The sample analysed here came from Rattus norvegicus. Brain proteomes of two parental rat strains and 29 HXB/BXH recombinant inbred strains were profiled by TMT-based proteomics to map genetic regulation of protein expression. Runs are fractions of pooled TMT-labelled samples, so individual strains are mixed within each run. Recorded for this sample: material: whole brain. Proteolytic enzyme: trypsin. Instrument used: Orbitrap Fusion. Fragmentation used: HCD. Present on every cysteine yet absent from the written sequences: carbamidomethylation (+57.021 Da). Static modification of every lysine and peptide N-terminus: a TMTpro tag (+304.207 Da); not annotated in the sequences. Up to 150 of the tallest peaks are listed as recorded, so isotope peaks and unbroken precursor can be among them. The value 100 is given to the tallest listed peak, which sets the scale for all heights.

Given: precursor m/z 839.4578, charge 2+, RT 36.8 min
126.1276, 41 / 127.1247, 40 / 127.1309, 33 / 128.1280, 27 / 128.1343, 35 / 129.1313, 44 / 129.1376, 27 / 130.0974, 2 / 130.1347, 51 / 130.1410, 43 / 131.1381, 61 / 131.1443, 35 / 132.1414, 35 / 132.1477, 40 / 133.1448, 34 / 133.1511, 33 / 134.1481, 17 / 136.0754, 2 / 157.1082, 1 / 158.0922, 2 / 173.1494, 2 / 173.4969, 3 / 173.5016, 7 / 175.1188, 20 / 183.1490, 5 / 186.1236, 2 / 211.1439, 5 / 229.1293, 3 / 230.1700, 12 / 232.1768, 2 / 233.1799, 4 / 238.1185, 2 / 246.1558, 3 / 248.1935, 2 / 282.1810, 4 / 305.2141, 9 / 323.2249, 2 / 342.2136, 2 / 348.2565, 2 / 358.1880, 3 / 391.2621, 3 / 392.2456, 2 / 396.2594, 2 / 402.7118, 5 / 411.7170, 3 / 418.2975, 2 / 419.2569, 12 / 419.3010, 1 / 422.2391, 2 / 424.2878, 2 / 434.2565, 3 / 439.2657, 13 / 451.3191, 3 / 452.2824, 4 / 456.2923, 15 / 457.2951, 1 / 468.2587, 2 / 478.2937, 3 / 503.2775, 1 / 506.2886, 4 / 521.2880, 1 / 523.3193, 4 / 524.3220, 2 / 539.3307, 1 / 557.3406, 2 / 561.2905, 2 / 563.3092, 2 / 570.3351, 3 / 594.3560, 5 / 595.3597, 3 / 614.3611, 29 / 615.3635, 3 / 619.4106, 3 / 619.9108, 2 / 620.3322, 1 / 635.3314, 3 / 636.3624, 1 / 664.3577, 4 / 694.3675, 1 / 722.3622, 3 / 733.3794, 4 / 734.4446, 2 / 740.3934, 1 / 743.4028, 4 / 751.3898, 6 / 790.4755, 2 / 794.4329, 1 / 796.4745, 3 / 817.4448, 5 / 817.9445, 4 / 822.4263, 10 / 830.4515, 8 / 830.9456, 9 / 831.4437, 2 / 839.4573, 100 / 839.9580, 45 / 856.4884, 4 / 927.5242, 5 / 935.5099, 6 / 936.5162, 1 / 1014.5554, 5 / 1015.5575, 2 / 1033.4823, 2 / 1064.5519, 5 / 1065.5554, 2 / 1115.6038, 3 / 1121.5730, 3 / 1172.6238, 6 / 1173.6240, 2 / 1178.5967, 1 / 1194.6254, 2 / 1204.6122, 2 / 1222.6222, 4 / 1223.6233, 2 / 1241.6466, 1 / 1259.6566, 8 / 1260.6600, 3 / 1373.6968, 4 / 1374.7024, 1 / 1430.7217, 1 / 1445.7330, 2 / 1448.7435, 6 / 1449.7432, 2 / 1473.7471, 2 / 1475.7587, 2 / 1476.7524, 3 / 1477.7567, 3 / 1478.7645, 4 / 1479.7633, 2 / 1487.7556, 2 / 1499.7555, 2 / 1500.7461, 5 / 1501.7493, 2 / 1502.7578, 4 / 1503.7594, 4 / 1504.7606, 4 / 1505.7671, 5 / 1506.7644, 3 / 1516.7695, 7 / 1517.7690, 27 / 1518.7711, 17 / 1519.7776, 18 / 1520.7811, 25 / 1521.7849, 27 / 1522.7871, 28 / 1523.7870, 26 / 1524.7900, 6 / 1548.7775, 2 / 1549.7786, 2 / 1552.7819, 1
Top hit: NSGTSALEGTPLAR
Confidence: near certain
Modified residues: only the fixed ones
Elemental formula: C64[13C]7H121N19[15N]2O25
Bond coverage: 12 of 13
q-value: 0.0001
From protein: Voltage-dependent R-type calcium channel subunit alpha (Cacna1e, A0A8I5ZMA4)
Residues: 548-561
Taxon: Rattus norvegicus
Measured neutral mass: 1676.901 Da
Order taken from the database: P11-L12
Matched peaks:
| m/z | ion |
|---|---|
| 126.1276 | tag reporter |
| 127.1247 | tag reporter |
| 127.1309 | tag reporter |
| 128.1280 | tag reporter |
| 128.1343 | tag reporter |
| 129.1313 | tag reporter |
| 129.1376 | tag reporter |
| 130.1347 | tag reporter |
| 130.1410 | tag reporter |
| 131.1381 | tag reporter |
| 131.1443 | tag reporter |
| 132.1414 | tag reporter |
| 132.1477 | tag reporter |
| 133.1448 | tag reporter |
| 133.1511 | tag reporter |
| 134.1481 | tag reporter |
| 157.1082 | y1-H2O |
| 158.0922 | y1-NH3 |
| 175.1188 | y1 |
| 229.1293 | y2-NH3 |
| 246.1558 | y2 |
| 282.1810 | int. PLA |
| 305.2141 | whole tag |
| 342.2136 | y3-NH3 |
| 391.2621 | a1 |
| 419.2569 | b1 |
| 439.2657 | y4-NH3 |
| 456.2923 | y4 |
| 457.2951 | y4 13C |
| 478.2937 | a2 |
| 506.2886 | b2 |
| 539.3307 | y5-H2O |
| 557.3406 | y5 |
| 563.3092 | b3 |
| 614.3611 | y6 |
| 615.3635 | y6 13C |
| 636.3624 | a4 |
| 664.3577 | b4 |
| 733.3794 | b5-H2O |
| 743.4028 | y7 |
| 751.3898 | b5 |
| 794.4329 | a6 |
| 822.4263 | b6 |
| 830.4515 | precursor-H2O++ |
| 830.9456 | precursor-H2O++ 13C |
| 831.4437 | precursor-H2O++ 13C2 |
| 839.4573 | precursor++ |
| 839.9580 | precursor++ 13C |
| 856.4884 | y8 |
| 927.5242 | y9 |
| 935.5099 | b7 |
| 936.5162 | b7 13C |
| 1014.5554 | y10 |
| 1015.5575 | y10 13C |
| 1064.5519 | b8 |
| 1065.5554 | b8 13C |
| 1115.6038 | y11 |
| 1121.5730 | b9 |
| 1172.6238 | y12 |
| 1173.6240 | y12 13C |
| 1194.6254 | a10 |
| 1204.6122 | b10-H2O |
| 1222.6222 | b10 |
| 1223.6233 | b10 13C |
| 1241.6466 | y13-H2O |
| 1259.6566 | y13 |
| 1260.6600 | y13 13C |